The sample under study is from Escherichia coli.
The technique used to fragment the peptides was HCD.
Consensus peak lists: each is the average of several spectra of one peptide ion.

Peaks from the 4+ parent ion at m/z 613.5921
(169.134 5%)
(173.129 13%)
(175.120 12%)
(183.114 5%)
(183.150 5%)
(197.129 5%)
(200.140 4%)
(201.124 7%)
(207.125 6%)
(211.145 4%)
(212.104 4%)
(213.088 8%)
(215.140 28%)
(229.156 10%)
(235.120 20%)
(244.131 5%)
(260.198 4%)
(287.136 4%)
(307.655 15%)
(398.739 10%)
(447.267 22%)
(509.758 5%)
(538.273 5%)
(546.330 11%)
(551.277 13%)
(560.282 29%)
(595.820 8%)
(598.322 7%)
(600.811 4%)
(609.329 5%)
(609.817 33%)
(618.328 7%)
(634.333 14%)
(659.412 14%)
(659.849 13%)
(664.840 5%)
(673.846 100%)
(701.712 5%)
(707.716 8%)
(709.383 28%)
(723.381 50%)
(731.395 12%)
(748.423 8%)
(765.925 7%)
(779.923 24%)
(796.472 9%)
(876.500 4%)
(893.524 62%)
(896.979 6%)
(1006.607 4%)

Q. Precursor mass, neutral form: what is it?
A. In daltons, 2450.339, from (m/z − 1.00728) × 4.

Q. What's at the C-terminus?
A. Lysine (K)

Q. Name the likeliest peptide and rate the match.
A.
#1 ERRGDYLGATVQVIPHITNAIK - 99%

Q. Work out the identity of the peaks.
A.
673.85	b12 2+
893.52	y8
723.38	b13 2+
609.82	b11 2+
560.28	b10 2+
215.14	int(IT)
779.92	b14 2+
447.27	y8 2+
235.12	int(PH)
307.66	b5 2+
634.33	int(PHITNA)
659.41	y6
551.28	b10-H2O 2+
173.13	int(TV-CO)
731.40	b20 3+
546.33	y5
398.74	y7 2+
796.47	y7
707.72	b19 3+
598.32	b16 3+
201.12	int(TV)
207.13	int(PH-CO)
896.98	b16 2+
183.11	int(TV-H2O)
509.76	b9 2+
183.15	int(IP-CO)
197.13	int(IT-H2O)
664.84	b12-H2O 2+
211.15	int(IP)
876.50	y8-NH3
1006.61	y9
600.81	b11-H2O 2+
260.20	y2
287.14	int(TNA)

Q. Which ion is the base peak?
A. m/z 673.846 is due to b12 2+, that is, the first 12 residues (ERRGDYLGATVQ), charge 2+.